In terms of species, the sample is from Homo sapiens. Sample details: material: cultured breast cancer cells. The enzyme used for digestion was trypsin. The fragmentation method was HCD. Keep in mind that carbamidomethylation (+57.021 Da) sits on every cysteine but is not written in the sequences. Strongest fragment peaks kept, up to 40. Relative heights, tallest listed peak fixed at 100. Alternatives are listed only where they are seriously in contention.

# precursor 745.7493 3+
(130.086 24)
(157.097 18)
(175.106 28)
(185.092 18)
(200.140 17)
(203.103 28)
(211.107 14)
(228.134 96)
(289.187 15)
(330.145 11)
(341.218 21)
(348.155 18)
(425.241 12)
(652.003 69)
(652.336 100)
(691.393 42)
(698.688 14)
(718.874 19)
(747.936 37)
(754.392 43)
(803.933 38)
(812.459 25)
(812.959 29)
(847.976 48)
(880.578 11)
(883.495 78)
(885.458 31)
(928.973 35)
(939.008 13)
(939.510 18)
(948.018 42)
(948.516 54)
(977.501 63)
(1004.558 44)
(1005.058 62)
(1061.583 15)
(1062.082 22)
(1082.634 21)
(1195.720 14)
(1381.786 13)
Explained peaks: a2 = 200.140, b2-NH3 = 211.107, b2 = 228.134, b3 = 341.218, y12^2 = 691.393, y13^2 = 747.936, y14^2 = 812.459, y14^2 isotope = 812.959, y15^2 = 847.976, y7 = 880.578, y16^2 = 883.495, y17-H2O^2 = 939.008, y17-NH3^2 = 939.510, y17^2 = 948.018, y17^2 isotope = 948.516, y18^2 = 1004.558, y18^2 isotope = 1005.058, y19^2 = 1061.583, y19^2 isotope = 1062.082, y9 = 1082.634, y10 = 1195.720, y12 = 1381.786
Potential peptides:
  INLEAAELGEISDIHTKLLR [99%]
Modified residues: none | Molecular formula: C98H167N27O32 | Precursor error: -0.4 ppm | Bonds covered: 11 of 19 | Taxon: Homo sapiens | Order not shown by the fragments: G9-E10, S12-D13, I14-R20